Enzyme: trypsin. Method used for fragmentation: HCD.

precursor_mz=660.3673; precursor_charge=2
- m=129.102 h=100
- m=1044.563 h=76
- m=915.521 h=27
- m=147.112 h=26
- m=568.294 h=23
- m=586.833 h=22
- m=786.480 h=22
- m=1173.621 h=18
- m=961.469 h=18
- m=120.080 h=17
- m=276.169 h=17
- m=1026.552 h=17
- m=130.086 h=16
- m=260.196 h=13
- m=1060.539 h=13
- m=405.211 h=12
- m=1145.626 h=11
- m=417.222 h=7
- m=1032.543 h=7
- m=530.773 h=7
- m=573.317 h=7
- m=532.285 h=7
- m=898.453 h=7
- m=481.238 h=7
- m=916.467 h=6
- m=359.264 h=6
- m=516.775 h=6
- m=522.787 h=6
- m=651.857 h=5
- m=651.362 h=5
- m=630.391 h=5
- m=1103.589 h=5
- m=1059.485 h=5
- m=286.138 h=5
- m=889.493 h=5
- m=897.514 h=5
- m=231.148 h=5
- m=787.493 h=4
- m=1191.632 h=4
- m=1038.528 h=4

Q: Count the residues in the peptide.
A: 11 residues long.

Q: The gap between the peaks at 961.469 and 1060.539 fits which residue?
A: The step is 99.070; valine (V) has residue mass 99.068 and matches it.

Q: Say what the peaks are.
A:
m/z 120.080: imm(F)
m/z 129.102: y1-18
m/z 130.086: y1-17
m/z 147.112: y1
m/z 260.196: y2
m/z 276.169: b2
m/z 286.138: internal EGV
m/z 359.264: y3
m/z 405.211: b3
m/z 481.238: b8^2
m/z 522.787: y9^2
m/z 530.773: b9^2
m/z 586.833: y10^2
m/z 630.391: y5
m/z 651.362: prec-18^2
m/z 651.857: prec-17^2
m/z 786.480: y7
m/z 897.514: y8-18
m/z 915.521: y8
m/z 961.469: b8
m/z 1026.552: y9-18
m/z 1032.543: a9
m/z 1044.563: y9
m/z 1060.539: b9
m/z 1145.626: a10
m/z 1173.621: b10

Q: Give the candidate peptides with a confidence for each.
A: FKEEGVRDVLK
Confidence in the match: 99%

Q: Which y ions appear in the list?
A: y1, y2, y3, y5, y7, y8, y9 and y10.

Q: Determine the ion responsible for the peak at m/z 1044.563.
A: m/z 1044.563 is due to y9, that is, the last 9 residues (EEGVRDVLK), charge 1+.

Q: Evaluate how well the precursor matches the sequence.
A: Error in ppm: -3.4 (calculated m/z 660.3695).

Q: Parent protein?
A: Isoleucine--tRNA ligase, cytoplasmic (IARS1, P41252), residues 640 to 650.